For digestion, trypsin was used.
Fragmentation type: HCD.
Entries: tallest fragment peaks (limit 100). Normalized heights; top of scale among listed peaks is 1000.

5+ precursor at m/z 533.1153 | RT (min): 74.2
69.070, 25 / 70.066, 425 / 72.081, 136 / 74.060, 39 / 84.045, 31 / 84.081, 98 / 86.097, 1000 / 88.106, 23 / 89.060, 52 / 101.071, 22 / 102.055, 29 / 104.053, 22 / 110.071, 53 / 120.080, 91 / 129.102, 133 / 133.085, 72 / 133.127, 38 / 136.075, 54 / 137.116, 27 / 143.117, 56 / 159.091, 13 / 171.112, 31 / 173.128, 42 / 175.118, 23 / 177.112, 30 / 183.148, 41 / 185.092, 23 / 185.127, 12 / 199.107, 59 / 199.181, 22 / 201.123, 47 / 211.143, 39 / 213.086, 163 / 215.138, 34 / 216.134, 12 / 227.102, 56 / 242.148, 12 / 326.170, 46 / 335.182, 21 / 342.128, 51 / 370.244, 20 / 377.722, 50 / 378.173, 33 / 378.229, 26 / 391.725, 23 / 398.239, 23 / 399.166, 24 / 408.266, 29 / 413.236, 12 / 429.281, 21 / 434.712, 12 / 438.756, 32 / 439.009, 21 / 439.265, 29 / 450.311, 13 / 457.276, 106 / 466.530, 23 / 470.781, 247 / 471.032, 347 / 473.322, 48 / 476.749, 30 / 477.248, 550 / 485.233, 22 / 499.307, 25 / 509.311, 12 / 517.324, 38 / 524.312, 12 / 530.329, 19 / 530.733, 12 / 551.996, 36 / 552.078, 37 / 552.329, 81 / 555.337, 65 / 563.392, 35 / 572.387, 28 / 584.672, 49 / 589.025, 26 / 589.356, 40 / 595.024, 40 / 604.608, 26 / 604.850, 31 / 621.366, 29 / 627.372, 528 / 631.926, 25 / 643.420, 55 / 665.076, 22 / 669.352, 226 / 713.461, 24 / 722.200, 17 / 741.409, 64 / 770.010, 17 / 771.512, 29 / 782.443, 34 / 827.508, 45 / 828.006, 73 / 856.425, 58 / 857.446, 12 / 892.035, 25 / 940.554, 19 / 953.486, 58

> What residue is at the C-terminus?
K (lysine).

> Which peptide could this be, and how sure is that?
SKGLAPDLPEDLYHLIKKAVAVRK (99%)

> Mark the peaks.
m/z 70.066: Imm-P
m/z 72.081: Imm-V
m/z 74.060: y1++
m/z 84.045: Imm-E-H2O
m/z 84.081: Imm-K-NH3
m/z 86.097: Imm-L/I
m/z 102.055: Imm-E
m/z 110.071: Imm-H
m/z 129.102: y1-H2O+
m/z 136.075: Imm-Y
m/z 143.117: internal GL-CO
m/z 171.112: internal GL
m/z 183.148: internal LP-CO
m/z 185.092: internal PD-CO
m/z 185.127: internal LA
m/z 199.107: b2-NH3+
m/z 211.143: internal LP
m/z 213.086: internal PD
m/z 216.134: b2+
m/z 227.102: internal PE
m/z 242.148: internal GLA
m/z 326.170: internal PDL
m/z 335.182: b7++
m/z 342.128: internal PED
m/z 370.244: internal KGLA
m/z 391.725: b8++
m/z 429.281: a5+
m/z 439.265: b5-H2O+
m/z 450.311: y8++
m/z 457.276: b5+
m/z 473.322: y4+
m/z 563.392: y10++
m/z 572.387: y5+
m/z 595.024: y15+++
m/z 627.372: y16+++
m/z 631.926: y11++
m/z 643.420: y6+
m/z 665.076: y17+++
m/z 669.352: b7+
m/z 713.461: y12++
m/z 770.010: y13++
m/z 771.512: y7+
m/z 782.443: b8+
m/z 827.508: y14++
m/z 828.006: y14++ isotope
m/z 892.035: y15++
m/z 940.554: y16++

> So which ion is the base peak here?
The ion observed at m/z 86.097 is Imm-L/I. It represents the immonium ion of leucine or isoleucine.